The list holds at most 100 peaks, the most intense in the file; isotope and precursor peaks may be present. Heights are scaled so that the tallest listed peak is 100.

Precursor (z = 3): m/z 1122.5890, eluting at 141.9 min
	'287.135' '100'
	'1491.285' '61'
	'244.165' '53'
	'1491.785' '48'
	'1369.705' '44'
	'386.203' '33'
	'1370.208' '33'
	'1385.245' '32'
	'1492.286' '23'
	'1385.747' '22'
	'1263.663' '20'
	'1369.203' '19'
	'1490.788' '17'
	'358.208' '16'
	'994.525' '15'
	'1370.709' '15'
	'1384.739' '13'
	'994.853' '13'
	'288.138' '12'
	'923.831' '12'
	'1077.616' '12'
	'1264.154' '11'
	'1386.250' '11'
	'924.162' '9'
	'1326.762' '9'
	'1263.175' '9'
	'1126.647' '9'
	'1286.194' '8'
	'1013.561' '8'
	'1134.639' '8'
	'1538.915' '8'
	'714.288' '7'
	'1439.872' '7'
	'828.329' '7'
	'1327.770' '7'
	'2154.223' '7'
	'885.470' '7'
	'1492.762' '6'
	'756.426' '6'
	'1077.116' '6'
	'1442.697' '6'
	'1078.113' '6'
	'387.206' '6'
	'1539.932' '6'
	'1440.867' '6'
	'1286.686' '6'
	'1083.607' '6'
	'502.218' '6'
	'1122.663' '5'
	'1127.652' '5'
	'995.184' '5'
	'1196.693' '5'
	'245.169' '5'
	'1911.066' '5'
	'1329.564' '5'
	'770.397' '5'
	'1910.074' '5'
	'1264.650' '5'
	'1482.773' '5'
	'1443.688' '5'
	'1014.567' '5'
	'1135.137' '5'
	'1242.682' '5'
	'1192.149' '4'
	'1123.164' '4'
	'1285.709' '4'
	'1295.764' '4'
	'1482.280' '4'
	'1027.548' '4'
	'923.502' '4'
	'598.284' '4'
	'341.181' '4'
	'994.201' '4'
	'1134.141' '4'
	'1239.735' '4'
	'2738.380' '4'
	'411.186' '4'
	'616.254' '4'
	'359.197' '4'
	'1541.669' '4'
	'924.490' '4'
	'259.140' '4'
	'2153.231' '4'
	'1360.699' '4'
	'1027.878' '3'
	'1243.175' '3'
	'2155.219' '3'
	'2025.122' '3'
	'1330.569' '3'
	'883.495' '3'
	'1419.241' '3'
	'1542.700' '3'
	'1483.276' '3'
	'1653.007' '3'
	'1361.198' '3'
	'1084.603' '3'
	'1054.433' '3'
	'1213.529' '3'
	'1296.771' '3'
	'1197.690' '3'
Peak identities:
m/z 244.17: y2 +PK
m/z 359.20: y3 +D
m/z 756.43: y7
m/z 885.47: y8 +E
m/z 1013.56: y9 +K
m/z 1126.65: y10 +I
m/z 1239.74: y11 +I
m/z 1326.76: y12 +S
m/z 1538.92: y14 +VL
m/z 2153.23: y19
m/z 1077.12: y19 2+
m/z 1134.14: y20 2+ +N
m/z 1285.71: y23 2+ +STD
m/z 1384.74: y25 2+ +PT
m/z 1490.79: y27 2+ +PD
m/z 287.14: b3 +TGQ
m/z 386.20: b4 +V
m/z 598.28: b6 +PD
m/z 1213.53: b12
m/z 341.18: y3-H2O
m/z 1482.28: y27-NH3 2+
m/z 259.14: a3
m/z 358.21: a4
m/z 411.19: internal PDPT
m/z 502.22: internal PTSTD
m/z 616.25: internal PTSTDN
m/z 245.17: y2 isotope
m/z 288.14: b3 isotope
m/z 387.21: b4 isotope
m/z 1014.57: y9 isotope
m/z 1077.62: y19 2+ isotope
m/z 1078.11: y19 2+ 2nd isotope
m/z 1127.65: y10 isotope
m/z 1134.64: y20 2+ isotope
m/z 1135.14: y20 2+ 2nd isotope
m/z 1327.77: y12 isotope
m/z 1385.25: y25 2+ isotope
m/z 1385.75: y25 2+ 2nd isotope
m/z 1386.25: y25 2+ 3rd isotope
m/z 1482.77: y27-NH3 2+ isotope
m/z 1483.28: y27-NH3 2+ 2nd isotope
m/z 2154.22: y19 isotope
m/z 2155.22: y19 2nd isotope
Assignment: TGQVPDPTSTDNPEFQIVLSIIKEGLQVDPK
Posterior probability: 99%
PTMs: none | Molecular formula: C149H241N37O51 | Monoisotopic mass: 3364.7402 Da | Error: +1.5 ppm | Explained intensity: 48% | Backbone bonds with an ion: 15 of 30 | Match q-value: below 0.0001 | Order not fixed by the main ion series: T1-Q3, P5-D6, P7-T8, S9-D11, P13-I17, V18-L19, G25-V28, P30-K31

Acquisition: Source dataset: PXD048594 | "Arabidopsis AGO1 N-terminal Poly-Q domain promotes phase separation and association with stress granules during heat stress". Source organism: Arabidopsis thaliana. Recorded for this sample: material: seedlings, GFP immunoprecipitate. The digestion used trypsin. Instrument used: Q Exactive Plus.